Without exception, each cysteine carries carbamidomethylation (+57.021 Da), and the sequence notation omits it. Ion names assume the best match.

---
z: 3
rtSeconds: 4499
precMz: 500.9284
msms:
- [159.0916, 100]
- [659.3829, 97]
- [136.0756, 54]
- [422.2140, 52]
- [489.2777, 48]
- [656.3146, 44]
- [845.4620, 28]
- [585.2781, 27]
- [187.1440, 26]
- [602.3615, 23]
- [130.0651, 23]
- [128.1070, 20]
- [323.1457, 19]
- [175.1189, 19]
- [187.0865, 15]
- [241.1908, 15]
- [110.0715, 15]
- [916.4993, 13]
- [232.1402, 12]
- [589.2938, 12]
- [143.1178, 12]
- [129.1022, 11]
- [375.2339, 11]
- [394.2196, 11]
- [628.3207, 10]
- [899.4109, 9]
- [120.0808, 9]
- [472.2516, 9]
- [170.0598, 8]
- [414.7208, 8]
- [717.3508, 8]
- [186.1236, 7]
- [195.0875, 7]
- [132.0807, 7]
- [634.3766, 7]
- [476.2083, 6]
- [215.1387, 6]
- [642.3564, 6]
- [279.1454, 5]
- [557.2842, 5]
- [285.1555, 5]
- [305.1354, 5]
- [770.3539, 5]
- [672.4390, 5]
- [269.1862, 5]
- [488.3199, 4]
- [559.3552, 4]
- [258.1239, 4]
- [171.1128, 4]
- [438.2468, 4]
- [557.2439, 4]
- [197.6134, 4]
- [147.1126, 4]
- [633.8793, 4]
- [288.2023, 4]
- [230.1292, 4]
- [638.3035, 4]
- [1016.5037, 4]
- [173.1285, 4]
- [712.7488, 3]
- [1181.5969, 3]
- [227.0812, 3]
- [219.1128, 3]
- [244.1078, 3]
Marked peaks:
110.07 → H immonium
136.08 → Y immonium
143.12 → GL-CO internal
159.09 → W immonium
171.11 → GL internal
175.12 → y1+
195.09 → b2+
230.13 → AW-CO internal
244.11 → WG internal
258.12 → AW internal
285.16 → GQV internal
288.20 → y2+
305.14 → b3-H2O+
323.15 → b3+
375.23 → y3+
394.22 → a4+
414.72 → y7-NH3++
422.21 → b4+
472.25 → y4-NH3+
489.28 → y4+
557.28 → a5+
585.28 → b5+
602.36 → y5+
628.32 → a6+
638.30 → b6-H2O+
642.36 → y6-NH3+
656.31 → b6+
659.38 → y6+
845.46 → y7+
899.41 → b8+
916.50 → y8+
Peptide: HGQVYAWGLNSLR
Match probability: 99%
Modifications: none | Elemental formula: C68H101N21O18 | Precursor error: +0.0 ppm | Matched intensity: 72% | Backbone bonds with an ion: 11 of 12 | Protein match: FOG: RCC1 domain (A0A0F7SVI2) | Neutral mass: 1499.763 Da | Order not shown by the fragments: H1-G2

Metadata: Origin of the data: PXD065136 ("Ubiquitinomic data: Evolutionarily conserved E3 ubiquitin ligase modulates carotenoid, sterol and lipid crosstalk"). Sample species: Phaffia rhodozyma. Sample details: strain: CBS 6938; material: cells; time: 12 h culture; extract: K-ε-GG ubiquitin remnant peptide enrichment. The enzyme used for digestion was trypsin. Instrument: Q Exactive HF-X; fragmentation: HCD.